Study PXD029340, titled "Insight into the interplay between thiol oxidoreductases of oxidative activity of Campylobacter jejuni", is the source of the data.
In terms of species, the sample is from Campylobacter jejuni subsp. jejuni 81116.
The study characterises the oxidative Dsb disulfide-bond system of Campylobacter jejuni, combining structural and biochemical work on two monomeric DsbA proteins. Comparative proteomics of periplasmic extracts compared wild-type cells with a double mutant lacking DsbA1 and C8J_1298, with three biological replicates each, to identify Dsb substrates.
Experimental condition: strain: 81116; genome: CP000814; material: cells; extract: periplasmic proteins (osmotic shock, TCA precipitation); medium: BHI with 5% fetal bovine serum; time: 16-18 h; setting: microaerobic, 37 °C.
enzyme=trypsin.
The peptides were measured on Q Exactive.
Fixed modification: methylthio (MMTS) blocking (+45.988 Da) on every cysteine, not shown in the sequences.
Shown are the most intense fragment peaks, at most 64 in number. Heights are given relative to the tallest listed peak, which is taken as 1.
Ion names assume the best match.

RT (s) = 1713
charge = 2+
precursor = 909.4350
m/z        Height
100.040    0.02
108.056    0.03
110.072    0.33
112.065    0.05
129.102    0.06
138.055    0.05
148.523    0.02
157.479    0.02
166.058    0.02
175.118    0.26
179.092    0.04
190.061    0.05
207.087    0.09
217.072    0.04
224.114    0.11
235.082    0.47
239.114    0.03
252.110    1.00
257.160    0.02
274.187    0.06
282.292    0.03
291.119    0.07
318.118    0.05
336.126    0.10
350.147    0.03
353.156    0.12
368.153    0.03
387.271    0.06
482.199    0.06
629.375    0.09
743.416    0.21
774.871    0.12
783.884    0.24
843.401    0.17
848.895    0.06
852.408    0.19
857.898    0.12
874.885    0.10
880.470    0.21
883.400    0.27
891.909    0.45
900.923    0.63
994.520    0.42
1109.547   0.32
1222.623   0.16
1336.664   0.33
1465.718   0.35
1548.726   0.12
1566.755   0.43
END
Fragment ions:
175.118 → y1 +R
274.187 → y2 +V
387.271 → y3 +L
629.375 → y5 +NQ
743.416 → y6 +N
880.470 → y7 +H
994.520 → y8 +N
1109.547 → y9 +D
1222.623 → y10 +L
1336.664 → y11 +N
1465.718 → y12 +E
1566.755 → y13 +T
783.884 → y13++
852.408 → y14++ +H
252.110 → b2 +NH
353.156 → b3 +T
482.199 → b4 +E
257.160 → y2-NH3
1548.726 → y13-H2O
774.871 → y13-H2O++
843.401 → y14-H2O++
235.082 → b2-NH3
336.126 → b3-NH3
224.114 → a2
900.923 → precursor-NH3++
239.114 → int(HT)
350.147 → int(HTE-H2O)
368.153 → int(HTE)
110.072 → immonium H
Candidate sequences:
  NHTENLDNHNNQLVR, 99%
Modified residues: none
Theoretical neutral mass: 1816.8565 Da
Matched intensity: 80%
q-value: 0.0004
Precursor neutral mass: 1816.855 Da